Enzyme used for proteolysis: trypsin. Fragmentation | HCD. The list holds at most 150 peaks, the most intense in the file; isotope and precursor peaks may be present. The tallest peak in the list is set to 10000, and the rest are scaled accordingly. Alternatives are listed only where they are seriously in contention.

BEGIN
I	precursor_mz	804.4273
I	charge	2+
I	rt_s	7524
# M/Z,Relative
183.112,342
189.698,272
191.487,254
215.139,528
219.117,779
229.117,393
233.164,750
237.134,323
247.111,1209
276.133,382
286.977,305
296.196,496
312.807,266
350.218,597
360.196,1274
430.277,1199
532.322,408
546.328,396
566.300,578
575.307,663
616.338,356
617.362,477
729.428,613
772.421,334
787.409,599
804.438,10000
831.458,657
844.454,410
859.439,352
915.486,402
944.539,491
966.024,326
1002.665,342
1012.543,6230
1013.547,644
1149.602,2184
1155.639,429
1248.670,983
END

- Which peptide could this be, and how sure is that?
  {"M(ox)VLVHPADIADIAAR": 0.90}

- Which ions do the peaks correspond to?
  183.112 -> b2-CH4SO, 219.117 -> a2, 229.117 -> internal DI, 237.134 -> internal VH, 247.111 -> b2, 296.196 -> b3-CH4SO, 350.218 -> internal LVH, 360.196 -> b3, 430.277 -> y4, 532.322 -> b5-CH4SO, 566.300 -> y11-H2O^2, 575.307 -> y11^2, 616.338 -> y6, 729.428 -> y7, 804.438 -> prec^2, 844.454 -> y8, 915.486 -> y9, 1012.543 -> y10, 1013.547 -> y10 13C, 1149.602 -> y11, 1248.670 -> y12

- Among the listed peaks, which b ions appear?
  b2 and b3.